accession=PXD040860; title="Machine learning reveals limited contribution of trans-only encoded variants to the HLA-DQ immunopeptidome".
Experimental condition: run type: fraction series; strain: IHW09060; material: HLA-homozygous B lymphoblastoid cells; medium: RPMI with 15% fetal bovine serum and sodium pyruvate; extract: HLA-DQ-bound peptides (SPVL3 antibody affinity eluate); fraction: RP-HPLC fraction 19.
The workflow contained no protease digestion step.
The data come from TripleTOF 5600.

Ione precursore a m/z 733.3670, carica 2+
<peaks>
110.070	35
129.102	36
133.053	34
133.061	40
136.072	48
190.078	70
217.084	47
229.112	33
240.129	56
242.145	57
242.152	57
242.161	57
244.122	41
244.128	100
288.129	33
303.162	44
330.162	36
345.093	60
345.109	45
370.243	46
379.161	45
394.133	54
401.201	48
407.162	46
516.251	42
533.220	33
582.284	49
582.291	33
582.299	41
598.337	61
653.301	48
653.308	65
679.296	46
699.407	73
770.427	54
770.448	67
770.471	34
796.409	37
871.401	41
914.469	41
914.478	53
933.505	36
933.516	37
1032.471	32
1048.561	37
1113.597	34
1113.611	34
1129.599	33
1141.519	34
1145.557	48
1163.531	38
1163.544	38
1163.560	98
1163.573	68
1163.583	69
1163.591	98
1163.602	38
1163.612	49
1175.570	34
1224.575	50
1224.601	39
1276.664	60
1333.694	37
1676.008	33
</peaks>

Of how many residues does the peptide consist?
Its length is 13 residues.

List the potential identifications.
LQKLDTAYDDLGN [confident, 99%]

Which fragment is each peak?
y1 +N (133.061) | y2 +G (190.078) | y3 +L (303.162) | y5 +DD (533.220) | y11 (1224.575) | b2 +LQ (242.152) | b3 +K (370.243) | b5 +LD (598.337) | b6 +T (699.407) | b7 +A (770.448) | b8 +Y (933.505) | b9 +D (1048.561) | b10 +D (1163.560) | b10^2 (582.284) | b11 +L (1276.664) | b12 +G (1333.694) | b9-NH3^2 (516.251) | b10-H2O (1145.557) | internal-LDT (330.162) | internal-LDTA (401.201)

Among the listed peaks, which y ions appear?
y1, y2, y3, y5 and y11.

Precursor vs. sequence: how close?
Against the calculated m/z of 733.3621, the error is +6.7 ppm.